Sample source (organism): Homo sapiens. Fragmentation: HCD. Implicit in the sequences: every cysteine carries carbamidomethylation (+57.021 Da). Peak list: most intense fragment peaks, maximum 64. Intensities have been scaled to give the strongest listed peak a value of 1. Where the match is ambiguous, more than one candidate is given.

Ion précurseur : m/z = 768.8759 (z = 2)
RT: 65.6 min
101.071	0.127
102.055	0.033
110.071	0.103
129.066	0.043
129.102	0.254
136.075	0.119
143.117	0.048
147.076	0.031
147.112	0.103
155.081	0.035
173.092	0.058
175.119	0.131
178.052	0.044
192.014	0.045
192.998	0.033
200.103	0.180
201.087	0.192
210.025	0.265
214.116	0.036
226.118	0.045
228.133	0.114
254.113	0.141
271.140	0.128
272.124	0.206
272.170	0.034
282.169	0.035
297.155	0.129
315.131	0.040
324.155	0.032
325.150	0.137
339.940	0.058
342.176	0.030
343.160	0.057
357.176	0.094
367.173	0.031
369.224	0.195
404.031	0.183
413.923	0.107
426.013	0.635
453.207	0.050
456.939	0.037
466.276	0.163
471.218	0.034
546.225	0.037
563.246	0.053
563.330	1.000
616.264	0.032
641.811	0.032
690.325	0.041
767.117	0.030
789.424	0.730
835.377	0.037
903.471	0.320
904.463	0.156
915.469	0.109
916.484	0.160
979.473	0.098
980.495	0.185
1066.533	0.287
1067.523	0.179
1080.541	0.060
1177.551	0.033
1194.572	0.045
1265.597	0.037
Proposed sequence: EAAAQYNPEPPPPR
ID confidence: very high
Competing matches: none close
PTMs: none; Elemental formula: C68H101N19O22; Explained intensity: 54%; Bond coverage: 11 of 13; From protein: Calpain small subunit 1 (CAPNS1, P04632); Residues: 71-84; Observed mass: 1535.737 Da; Residues whose order the peaks leave open: E1-A2, P8-E9
Annotated peaks:
y_1: 175.119
y_2: 272.170
y_3: 369.224
y_4: 466.276
y_5: 563.330
y_7: 789.424
y_8: 903.471
y_9: 1066.533
b_2: 201.087
b_3: 272.124
b_4: 343.160
b_5: 471.218
y_10-17: 1177.551
b_3-18: 254.113
b_4-18: 325.150
b_5-18: 453.207
a_1: 102.055
a_2: 173.092
AQ internal: 200.103
AAQ internal: 271.140
PEP internal: 324.155
AAAQ internal: 342.176
imm. Q: 101.071
imm. Y: 136.075